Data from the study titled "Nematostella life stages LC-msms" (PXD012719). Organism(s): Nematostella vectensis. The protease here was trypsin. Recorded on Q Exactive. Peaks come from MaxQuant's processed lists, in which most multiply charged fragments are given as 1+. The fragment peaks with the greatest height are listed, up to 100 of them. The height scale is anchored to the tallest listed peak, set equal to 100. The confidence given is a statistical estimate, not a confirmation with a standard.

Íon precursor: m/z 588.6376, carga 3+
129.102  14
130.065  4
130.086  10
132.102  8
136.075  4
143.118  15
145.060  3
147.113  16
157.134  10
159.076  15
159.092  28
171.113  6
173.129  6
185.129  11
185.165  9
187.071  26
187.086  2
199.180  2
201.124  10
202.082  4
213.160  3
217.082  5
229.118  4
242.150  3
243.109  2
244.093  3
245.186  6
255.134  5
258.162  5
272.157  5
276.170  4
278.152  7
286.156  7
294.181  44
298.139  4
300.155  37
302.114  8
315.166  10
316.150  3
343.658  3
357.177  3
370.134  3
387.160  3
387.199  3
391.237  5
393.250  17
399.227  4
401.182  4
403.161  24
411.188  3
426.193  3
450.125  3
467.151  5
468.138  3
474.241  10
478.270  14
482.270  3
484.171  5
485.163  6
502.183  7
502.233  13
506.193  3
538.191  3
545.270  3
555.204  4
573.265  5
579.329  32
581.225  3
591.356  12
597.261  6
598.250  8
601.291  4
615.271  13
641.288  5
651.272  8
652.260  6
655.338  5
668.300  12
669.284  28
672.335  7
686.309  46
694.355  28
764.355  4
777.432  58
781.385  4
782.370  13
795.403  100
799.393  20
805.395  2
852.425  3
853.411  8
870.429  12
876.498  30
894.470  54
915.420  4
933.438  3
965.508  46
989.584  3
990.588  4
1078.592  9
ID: SGNQDLALAVTDWVFK
Assignment confidence: very high
Precursor mass error: +1.1 ppm; Organism: Nematostella vectensis; Order taken from the database: S1-G2, N3-Q4, D5-L6
Annotation:
129.102	y1-H2O
130.086	y1-NH3
143.118	int. AV-CO
145.060	b2
147.113	y1
157.134	int. LA-CO
159.092	imm(W)
171.113	int. AV
173.129	int. VT-CO
185.129	int. LA
201.124	int. VT
217.082	int. TD
229.118	int. DL
243.109	int. NQ
244.093	int. QD
272.157	int. AVT
276.170	y2-H2O
286.156	int. WV
294.181	y2
298.139	int. VTD-H2O
300.155	int. DLA
302.114	int. DW
316.150	int. VTD
357.177	int. QDL
370.134	b4-NH3
387.160	b4
393.250	y3
401.182	int. DWV
403.161	int. TDW
485.163	b5-NH3
579.329	y4
597.261	b6-H2O
598.250	b6-NH3
615.271	b6
668.300	b7-H2O
669.284	b7-NH3
686.309	b7
694.355	y5
781.385	b8-H2O
782.370	b8-NH3
795.403	y6
799.393	b8
852.425	b9-H2O
853.411	b9-NH3
870.429	b9
894.470	y7
965.508	y8
1078.592	y9